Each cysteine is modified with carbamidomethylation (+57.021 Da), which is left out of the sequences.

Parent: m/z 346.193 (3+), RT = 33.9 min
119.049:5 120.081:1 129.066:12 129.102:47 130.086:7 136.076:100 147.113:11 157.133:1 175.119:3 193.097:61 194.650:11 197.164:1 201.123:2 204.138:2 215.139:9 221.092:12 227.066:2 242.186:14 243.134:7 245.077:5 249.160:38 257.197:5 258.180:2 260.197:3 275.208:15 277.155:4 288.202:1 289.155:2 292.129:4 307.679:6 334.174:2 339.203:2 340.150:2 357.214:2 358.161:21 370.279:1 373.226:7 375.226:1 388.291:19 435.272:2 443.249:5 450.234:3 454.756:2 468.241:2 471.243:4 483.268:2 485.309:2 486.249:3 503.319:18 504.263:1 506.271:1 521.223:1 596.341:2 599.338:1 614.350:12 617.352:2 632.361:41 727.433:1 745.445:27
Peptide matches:
1. AGYIEDLKK (confident)
Modified residues: none
Formula: C47H77N11O15
Bond coverage: 8 of 8
Source protein: Sodium/potassium-transporting ATPase subunit beta-3 (ATP1B3, P54709)
Protein positions: 104-112
Taxon: Homo sapiens
Residues whose order the peaks leave open: none
Marked peaks: 136.076 (imm. Y); 193.097 (int GY-CO); 129.102 (y1-H2O); 632.361 (y5); 249.160 (int YI-CO); 745.445 (y6); 358.161 (int IED); 388.291 (y3); 503.319 (y4); 275.208 (y2); 242.186 (int LK); 614.350 (y5-H2O); 221.092 (int GY); 129.066 (b2); 194.650 (y3++); 147.113 (y1); 215.139 (int IE-CO); 373.226 (y6++); 130.086 (y1-NH3); 243.134 (int IE); 307.679 (y5-H2O++); 245.077 (int ED); 257.197 (y2-H2O); 292.129 (b3); 277.155 (int YI); 471.243 (int IEDL); 357.214 (int DLK); 340.150 (int IED-H2O); 334.174 (int GYI); 258.180 (y2-NH3); 485.309 (y4-H2O); 227.066 (int ED-H2O); 454.756 (y7++); 483.268 (y8++); 370.279 (y3-H2O); 727.433 (y6-H2O); 521.223 (int YIED)

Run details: The sample material stems from Homo sapiens. The fragmentation method was HCD.